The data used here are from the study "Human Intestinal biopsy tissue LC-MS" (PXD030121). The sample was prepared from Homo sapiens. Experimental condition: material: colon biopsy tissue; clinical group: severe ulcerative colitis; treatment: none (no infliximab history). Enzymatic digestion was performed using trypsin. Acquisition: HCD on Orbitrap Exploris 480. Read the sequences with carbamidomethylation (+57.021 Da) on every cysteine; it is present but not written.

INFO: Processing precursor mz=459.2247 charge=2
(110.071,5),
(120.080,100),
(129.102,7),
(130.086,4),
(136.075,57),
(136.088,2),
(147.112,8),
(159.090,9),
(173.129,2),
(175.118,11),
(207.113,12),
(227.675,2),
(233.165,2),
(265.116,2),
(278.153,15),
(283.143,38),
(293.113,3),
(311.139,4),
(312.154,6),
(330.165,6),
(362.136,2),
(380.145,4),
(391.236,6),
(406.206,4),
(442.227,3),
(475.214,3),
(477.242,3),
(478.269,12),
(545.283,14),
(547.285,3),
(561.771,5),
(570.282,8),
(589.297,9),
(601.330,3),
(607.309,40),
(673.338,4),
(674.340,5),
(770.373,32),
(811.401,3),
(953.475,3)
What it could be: {"FYESIMK": "99%"}
PTMs: none | Error: -1.7 ppm | Matched intensity: 77% | Source protein: Dedicator of cytokinesis protein 2 (DOCK2, Q92608) | Protein positions: 1328-1334 | Protein's organism: Homo sapiens | Observed mass: 916.435 Da | Order taken from the database: none
Explained peaks: {"147.112": "y1", "278.153": "y2", "391.236": "y3", "478.269": "y4", "607.309": "y5", "770.373": "y6", "311.139": "b2", "129.102": "y1-H2O", "130.086": "y1-NH3", "589.297": "y5-H2O", "283.143": "a2", "265.116": "int YE-CO", "293.113": "int YE", "312.154": "int ESI-H2O", "330.165": "int ESI", "362.136": "int YES-H2O", "380.145": "int YES", "120.080": "Imm-F", "136.075": "Imm-Y"}